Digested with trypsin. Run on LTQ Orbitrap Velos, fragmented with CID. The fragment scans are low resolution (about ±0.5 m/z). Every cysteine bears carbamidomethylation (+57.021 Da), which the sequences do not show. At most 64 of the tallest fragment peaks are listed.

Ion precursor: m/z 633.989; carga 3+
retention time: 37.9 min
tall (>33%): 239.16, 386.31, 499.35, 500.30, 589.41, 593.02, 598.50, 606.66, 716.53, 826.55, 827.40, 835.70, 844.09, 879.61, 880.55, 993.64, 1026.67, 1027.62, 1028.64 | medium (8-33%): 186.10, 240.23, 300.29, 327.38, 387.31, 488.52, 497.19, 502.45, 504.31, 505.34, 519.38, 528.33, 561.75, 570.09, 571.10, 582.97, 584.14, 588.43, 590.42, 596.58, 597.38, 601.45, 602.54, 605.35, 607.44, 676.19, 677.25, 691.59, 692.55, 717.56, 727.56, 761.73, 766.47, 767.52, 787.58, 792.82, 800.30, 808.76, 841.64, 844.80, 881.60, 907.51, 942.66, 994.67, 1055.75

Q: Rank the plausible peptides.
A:
* NVIHLNSENYDTTVFK(+6.02), 99%

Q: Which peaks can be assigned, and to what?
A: 716.53 is y6+ | 844.09 is y14++ | 879.61 is y7+ | 593.02 is b10++ | 500.30 is y4+ | 993.64 is y8+ | 691.59 is b6+ | 601.45 is y5+ | 605.35 is y10++ | 717.56 is y6+ isotope | 907.51 is b8+ | 994.67 is y8+ isotope | 300.29 is y2+ | 787.58 is y13++ | 561.75 is y9++ | 488.52 is y8-H2O++ | 327.38 is b3+ | 502.45 is b9-H2O++

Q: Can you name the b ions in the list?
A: b3, b6, b8 and b10.

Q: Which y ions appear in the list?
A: y2, y4, y5, y6, y7, y8, y9, y10, y13 and y14.